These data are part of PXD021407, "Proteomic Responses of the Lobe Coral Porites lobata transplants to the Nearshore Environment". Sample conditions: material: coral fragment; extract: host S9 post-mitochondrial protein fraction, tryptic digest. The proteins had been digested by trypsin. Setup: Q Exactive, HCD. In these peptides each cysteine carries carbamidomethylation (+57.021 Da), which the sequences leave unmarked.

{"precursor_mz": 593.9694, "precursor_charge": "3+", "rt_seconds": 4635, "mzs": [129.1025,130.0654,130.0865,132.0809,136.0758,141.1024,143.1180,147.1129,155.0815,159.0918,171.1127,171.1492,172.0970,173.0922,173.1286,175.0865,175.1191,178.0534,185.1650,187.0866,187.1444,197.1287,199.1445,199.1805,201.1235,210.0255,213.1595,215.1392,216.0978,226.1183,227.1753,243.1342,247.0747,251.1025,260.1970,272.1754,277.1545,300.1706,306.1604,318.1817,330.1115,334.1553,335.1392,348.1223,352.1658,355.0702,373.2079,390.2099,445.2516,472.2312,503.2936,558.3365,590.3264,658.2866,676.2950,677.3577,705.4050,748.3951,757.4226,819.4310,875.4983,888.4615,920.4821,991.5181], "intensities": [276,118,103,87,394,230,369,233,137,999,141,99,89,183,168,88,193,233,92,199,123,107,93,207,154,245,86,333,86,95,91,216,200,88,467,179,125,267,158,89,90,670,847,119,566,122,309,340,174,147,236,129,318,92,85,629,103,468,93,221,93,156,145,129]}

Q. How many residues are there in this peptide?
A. It has 17 residues.

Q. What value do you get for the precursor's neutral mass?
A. 1778.886 Da, the result of (m/z minus 1.00728) times 3.

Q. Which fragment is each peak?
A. y1 +R (175.1191) | y3 +TN (390.2099) | y4 +I (503.2936) | y5 +S (590.3264) | y6 +S (677.3577) | y7 +A (748.3951) | y8 +A (819.4310) | y9 +T (920.4821) | y10 +A (991.5181) | b2 +MD (247.0747) | b3 +T (348.1223) | b6 +LQS (676.2950) | b3-H2O (330.1115) | b6-H2O (658.2866) | internal SLAT (373.2079)

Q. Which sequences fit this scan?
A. MDTLQSLATAASSITNR [confident, 99%]

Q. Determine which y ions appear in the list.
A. y1, y3, y4, y5, y6, y7, y8, y9 and y10.

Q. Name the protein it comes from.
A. Tetratricopeptide repeat protein 38 (PLOB_00037230, A0ABN8S7Y0), residues 94 to 110.